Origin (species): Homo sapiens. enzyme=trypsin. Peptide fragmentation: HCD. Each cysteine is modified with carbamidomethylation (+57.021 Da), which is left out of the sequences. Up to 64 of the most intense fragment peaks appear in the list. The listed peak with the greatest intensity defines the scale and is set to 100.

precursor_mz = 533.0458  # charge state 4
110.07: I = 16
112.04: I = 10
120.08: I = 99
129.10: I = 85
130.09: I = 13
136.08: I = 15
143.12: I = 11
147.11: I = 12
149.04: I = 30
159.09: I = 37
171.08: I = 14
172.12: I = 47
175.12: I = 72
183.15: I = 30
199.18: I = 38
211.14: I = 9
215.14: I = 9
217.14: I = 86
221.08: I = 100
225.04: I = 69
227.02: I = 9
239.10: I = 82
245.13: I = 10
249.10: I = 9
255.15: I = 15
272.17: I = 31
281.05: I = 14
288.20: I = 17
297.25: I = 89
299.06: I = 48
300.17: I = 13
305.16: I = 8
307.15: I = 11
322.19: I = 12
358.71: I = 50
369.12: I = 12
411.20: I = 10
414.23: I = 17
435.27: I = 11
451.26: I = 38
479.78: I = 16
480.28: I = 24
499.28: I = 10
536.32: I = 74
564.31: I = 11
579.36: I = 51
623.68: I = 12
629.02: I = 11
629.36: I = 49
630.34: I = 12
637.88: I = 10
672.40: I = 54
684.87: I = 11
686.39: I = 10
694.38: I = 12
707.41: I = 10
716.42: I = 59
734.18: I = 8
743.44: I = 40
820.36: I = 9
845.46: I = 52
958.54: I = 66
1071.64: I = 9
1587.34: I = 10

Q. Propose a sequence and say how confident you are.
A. MIKEQIEWLIEHKYIR (very strong, 99%)

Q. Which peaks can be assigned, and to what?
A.
175.12: y1 +R
288.20: y2 +I
451.26: y3 +Y
579.36: y4 +K
716.42: y5 +H
358.71: y5 2+
845.46: y6 +E
958.54: y7 +I
479.78: y7 2+
1071.64: y8 +L
536.32: y8 2+
629.36: y9 2+ +W
629.02: y14 3+
245.13: b2 +MI
630.34: b5 +KEQ
414.23: y6-H2O 2+
684.87: y10-H2O 2+
307.15: b5-NH3 2+
217.14: a2
272.17: int(WL-CO)
300.17: int(WL)
499.28: int(IKEQ)
110.07: imm(H)
136.08: imm(Y)
159.09: imm(W)

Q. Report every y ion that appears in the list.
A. y1, y2, y3, y4, y5, y6, y7, y8, y9 and y14.

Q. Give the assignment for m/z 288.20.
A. m/z 288.20 represents y2, namely the last 2 residues (IR), charge 1+.

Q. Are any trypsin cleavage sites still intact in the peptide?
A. Yes: after K3 and K13 (2 in all).

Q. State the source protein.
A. Cullin-5 (CUL5, Q93034), residues 752 to 767.